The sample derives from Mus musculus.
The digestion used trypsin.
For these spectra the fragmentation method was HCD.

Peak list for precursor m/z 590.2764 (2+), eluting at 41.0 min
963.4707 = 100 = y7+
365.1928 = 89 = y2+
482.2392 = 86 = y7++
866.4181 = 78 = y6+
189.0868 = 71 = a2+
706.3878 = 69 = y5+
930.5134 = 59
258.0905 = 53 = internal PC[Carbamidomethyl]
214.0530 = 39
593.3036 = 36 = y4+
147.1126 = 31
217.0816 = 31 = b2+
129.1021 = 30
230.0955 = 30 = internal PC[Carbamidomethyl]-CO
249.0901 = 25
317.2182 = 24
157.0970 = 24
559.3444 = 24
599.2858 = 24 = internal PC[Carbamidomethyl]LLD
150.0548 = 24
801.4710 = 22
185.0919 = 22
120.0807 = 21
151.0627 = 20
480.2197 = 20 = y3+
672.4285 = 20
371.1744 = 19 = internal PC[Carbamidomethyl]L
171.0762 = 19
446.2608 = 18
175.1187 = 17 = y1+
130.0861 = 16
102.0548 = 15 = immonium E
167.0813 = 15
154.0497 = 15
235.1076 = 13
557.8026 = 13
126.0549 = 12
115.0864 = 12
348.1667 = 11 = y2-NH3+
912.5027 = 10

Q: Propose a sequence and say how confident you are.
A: {"SEPC[Carbamidomethyl]LLDW[Trp->Kynurenin]R": "90%"}

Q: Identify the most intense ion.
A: The ion observed at m/z 963.4707 is y7+. It represents the last 7 residues (PCLLDWR), charge 1+.